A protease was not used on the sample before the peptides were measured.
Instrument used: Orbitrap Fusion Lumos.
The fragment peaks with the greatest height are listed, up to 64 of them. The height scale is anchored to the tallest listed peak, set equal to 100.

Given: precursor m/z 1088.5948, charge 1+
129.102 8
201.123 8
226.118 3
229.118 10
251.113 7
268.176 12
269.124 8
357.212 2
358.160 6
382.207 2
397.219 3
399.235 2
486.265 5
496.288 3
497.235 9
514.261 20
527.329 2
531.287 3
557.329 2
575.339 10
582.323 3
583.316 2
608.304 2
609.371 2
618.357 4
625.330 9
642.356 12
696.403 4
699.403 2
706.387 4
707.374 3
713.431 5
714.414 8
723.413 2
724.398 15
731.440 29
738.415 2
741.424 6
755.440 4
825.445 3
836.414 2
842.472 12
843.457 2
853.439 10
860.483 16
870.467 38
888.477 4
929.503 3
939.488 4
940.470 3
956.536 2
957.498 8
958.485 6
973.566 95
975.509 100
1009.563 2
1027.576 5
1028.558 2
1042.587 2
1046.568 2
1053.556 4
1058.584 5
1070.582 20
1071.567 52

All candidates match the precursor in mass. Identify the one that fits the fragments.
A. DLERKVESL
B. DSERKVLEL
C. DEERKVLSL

A
Ion types: b and y; matched: 11 for A, 2 for B and 3 for C.

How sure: 99%
What each peak is: 973.566 (y8), 1071.567 (parent-NH3), 870.467 (b7), 731.440 (y6), 1070.582 (parent-H2O), 514.261 (b4), 860.483 (y7), 724.398 (b6-NH3), 642.356 (b5), 842.472 (y7-H2O), 853.439 (b7-NH3), 229.118 (b2), 575.339 (y5), 625.330 (b5-NH3), 497.235 (b4-NH3), 201.123 (a2), 714.414 (y6-NH3), 957.498 (b8), 358.160 (b3), 741.424 (b6), 713.431 (y6-H2O), 486.265 (a4), 939.488 (b8-H2O), 940.470 (b8-NH3), 929.503 (a8), 956.536 (y8-NH3), 723.413 (b6-H2O), 527.329 (internal LERK), 357.212 (internal KVE), 399.235 (internal LER), 557.329 (y5-H2O), 843.457 (y7-NH3)